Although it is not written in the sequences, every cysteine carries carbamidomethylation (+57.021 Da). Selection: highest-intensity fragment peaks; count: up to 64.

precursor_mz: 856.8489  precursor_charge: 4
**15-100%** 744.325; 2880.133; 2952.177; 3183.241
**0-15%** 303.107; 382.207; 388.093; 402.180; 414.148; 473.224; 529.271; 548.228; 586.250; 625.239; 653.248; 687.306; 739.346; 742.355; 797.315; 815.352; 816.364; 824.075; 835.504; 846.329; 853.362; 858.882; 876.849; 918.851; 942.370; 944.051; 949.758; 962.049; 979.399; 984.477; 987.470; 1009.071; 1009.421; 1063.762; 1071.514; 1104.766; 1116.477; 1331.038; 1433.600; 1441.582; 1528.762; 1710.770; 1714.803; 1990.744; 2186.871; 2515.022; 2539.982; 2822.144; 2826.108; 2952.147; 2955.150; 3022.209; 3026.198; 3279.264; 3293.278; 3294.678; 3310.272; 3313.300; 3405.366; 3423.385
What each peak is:
| m/z | ion |
|---|---|
| 402.180 | b3 |
| 473.224 | b4 |
| 586.250 | y4 |
| 687.306 | y5 |
| 744.325 | y6 |
| 815.352 | y7 |
| 918.851 | y15^2+ |
| 1331.038 | y22^2+ |
| 1433.600 | y12 |
| 2515.022 | y21-17 |
| 2822.144 | b25-17 |
| 2952.147 | y25 |
| 3183.241 | y27 |
| 3293.278 | y28-18 |
Top candidate: IQCAAGYEQSEHN[+0.9840]VCQDIDECTAGTHNCR (0.40); or IQCAAGYEQ[+0.9840]SEHNVCQDIDECTAGTHNCR (0.30); or IQCAAGYEQSEHNVCQDIDECTAGTHNCR via the M+1 peak (0.10); or something unlisted (0.20)
Species: Homo sapiens

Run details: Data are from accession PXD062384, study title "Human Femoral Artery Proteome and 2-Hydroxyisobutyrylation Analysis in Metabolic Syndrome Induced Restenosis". Origin (species): Homo sapiens. Digest: trypsin. The experiment used timsTOF Pro as its mass spectrometer. Fragments with a clear isotope pattern were recalculated as singly charged ions.